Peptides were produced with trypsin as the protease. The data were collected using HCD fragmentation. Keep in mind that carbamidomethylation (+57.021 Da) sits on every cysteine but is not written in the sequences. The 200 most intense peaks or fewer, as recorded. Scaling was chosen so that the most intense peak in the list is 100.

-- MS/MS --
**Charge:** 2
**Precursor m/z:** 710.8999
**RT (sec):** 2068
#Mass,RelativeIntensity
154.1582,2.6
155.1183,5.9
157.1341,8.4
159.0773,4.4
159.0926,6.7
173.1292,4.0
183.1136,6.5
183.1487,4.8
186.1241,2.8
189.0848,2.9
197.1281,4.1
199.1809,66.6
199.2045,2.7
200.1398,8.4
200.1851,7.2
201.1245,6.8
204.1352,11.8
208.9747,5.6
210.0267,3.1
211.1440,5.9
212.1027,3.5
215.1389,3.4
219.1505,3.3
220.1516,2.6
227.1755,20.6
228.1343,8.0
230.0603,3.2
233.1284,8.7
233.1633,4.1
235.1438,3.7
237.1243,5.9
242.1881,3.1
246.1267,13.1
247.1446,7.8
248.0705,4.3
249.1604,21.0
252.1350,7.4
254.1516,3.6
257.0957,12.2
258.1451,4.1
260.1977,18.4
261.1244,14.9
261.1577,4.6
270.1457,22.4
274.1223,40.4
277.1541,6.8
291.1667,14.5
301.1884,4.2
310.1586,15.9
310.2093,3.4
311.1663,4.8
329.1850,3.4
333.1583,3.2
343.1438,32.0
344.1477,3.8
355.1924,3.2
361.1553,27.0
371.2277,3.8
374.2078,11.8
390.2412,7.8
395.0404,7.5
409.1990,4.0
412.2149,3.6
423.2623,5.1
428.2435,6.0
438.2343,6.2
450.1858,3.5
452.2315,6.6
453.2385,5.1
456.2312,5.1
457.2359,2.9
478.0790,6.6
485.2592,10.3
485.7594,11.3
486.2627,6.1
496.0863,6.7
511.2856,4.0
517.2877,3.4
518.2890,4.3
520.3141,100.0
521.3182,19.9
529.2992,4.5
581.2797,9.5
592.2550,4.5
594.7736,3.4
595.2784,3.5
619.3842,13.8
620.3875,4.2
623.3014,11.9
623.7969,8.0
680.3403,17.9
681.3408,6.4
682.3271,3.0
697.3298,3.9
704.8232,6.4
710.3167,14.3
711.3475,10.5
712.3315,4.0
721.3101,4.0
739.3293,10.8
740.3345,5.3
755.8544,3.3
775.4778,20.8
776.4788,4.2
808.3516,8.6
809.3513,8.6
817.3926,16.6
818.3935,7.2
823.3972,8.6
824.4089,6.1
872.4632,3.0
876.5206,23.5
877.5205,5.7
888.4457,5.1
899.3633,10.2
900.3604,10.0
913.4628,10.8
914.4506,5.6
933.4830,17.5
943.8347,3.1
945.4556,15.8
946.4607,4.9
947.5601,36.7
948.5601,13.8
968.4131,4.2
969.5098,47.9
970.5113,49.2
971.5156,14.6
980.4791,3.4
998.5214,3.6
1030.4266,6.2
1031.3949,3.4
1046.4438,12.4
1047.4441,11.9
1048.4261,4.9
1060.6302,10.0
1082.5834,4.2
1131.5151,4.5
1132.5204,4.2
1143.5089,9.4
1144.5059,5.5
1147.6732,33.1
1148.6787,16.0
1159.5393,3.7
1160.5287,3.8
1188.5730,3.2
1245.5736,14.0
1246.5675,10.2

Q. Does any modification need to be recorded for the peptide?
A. None.

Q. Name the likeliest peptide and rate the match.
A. LCSIATGVVPYLK
Confidence in the match: 99%

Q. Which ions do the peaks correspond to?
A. y2 (260.20) | y3 (423.26) | y4 (520.31) | y5 (619.38) | y7 (775.48) | y8 (876.52) | y9 (947.56) | y11 (1147.67) | b2 (274.12) | b3 (361.16) | y2-H2O (242.19) | b3-H2O (343.14) | b4-H2O (456.23) | a2 (246.13) | a3 (333.16) | int(TGV) (258.15) | int(ATGV) (329.19) | int(PYL) (374.21) | b3-H2O iso1 (344.15) | b4-H2O iso1 (457.24) | y4 iso1 (521.32) | y5 iso1 (620.39) | y7 iso1 (776.48) | y8 iso1 (877.52) | y9 iso1 (948.56) | y11 iso1 (1148.68)

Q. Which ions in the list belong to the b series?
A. b2 and b3.